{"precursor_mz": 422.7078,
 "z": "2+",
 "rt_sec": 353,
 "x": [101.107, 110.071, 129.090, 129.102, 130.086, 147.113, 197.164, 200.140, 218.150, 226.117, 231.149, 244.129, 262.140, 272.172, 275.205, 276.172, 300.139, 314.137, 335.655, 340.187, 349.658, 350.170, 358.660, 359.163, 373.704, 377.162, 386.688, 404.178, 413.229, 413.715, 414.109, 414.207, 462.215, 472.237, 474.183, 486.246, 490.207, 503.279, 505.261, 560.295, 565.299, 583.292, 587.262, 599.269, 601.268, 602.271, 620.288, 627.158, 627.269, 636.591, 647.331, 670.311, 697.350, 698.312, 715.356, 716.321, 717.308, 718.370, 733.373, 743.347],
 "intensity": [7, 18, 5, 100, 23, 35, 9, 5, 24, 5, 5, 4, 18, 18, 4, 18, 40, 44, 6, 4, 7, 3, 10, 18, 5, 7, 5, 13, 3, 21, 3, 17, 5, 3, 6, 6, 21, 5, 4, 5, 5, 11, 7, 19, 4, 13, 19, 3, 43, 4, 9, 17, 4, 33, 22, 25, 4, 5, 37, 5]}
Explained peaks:
| m/z | ion |
|---|---|
| 147.113 | y1 |
| 218.150 | y2 |
| 486.246 | y4 |
| 601.268 | y5 |
| 359.163 | b3 |
| 490.207 | b4 |
| 627.269 | b5 |
| 314.137 | b5++ |
| 698.312 | b6 |
| 349.658 | b6++ |
| 129.102 | y1-H2O |
| 130.086 | y1-NH3 |
| 200.140 | y2-H2O |
| 462.215 | a4 |
| 599.269 | a5 |
| 670.311 | a6 |
| 101.107 | imm K |
| 110.071 | imm H |
Leading candidate: SRDMHAK
Assignment confidence: 98%
Could also be: none
Chemical formula: C33H57N13O11S | Theoretical neutral mass: 843.4021 Da | Error: -1.3 ppm | Bond coverage: 5 of 6 | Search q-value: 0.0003 | Protein match: GTPase HflX (hflX, B2UPE7) | Species: Akkermansia muciniphila | Order taken from the database: S1-R2

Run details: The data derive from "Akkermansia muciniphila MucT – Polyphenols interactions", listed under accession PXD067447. The sample under study is from Akkermansia muciniphila ATCC BAA-835. Sample details: strain: MucT (ATCC BAA-835); material: cells; medium: basal medium; treatment: vehicle control; time: 21 h. Digestion enzyme: trypsin. Mass spectrometer Orbitrap Exploris 480, fragmentation HCD.